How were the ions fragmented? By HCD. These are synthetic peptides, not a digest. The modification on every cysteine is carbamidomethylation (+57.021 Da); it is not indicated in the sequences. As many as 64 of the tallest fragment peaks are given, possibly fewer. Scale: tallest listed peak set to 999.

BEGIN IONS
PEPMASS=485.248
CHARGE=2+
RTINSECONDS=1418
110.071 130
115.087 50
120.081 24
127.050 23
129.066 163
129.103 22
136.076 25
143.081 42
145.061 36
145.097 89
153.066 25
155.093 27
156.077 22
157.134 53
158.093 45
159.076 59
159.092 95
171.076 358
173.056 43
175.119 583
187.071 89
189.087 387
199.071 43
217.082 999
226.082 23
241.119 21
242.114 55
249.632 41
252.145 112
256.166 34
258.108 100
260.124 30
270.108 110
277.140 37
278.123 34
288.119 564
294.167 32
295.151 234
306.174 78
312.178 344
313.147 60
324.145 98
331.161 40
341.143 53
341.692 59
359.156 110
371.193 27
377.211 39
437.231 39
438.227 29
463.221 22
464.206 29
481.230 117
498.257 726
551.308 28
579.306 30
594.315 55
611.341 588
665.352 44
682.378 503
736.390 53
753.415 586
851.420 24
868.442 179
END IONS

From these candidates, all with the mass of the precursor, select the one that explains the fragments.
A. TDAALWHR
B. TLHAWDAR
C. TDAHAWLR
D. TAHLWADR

Choice A (TDAALWHR). b and y ions matched to peaks: 13 for A, 2 for B, 8 for C and 2 for D.

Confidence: near certain, 99%
Labelled peaks: {"Imm-H": 110.071, "int(AA-CO)": 115.087, "int(AA)": 143.081, "y1-NH3": 158.093, "int(DA-CO)": 159.076, "Imm-W": 159.092, "y1": 175.119, "int(DA)": 187.071, "a2": 189.087, "b2-H2O": 199.071, "b2": 217.082, "int(AAL)": 256.166, "int(DAA)": 258.108, "a3": 260.124, "b3-H2O": 270.108, "b3": 288.119, "y2-H2O": 294.167, "y2-NH3": 295.151, "y4 2+": 306.174, "y2": 312.178, "int(WH)": 324.145, "a4": 331.161, "b4-H2O": 341.143, "y5 2+": 341.692, "b4": 359.156, "int(DAAL)": 371.193, "y6 2+": 377.211, "int(LWH)": 437.231, "y3-NH3": 481.230, "y3": 498.257, "y4-NH3": 594.315, "y4": 611.341, "y5-NH3": 665.352, "y5": 682.378, "y6-NH3": 736.390, "y6": 753.415, "y7-NH3": 851.420, "y7": 868.442}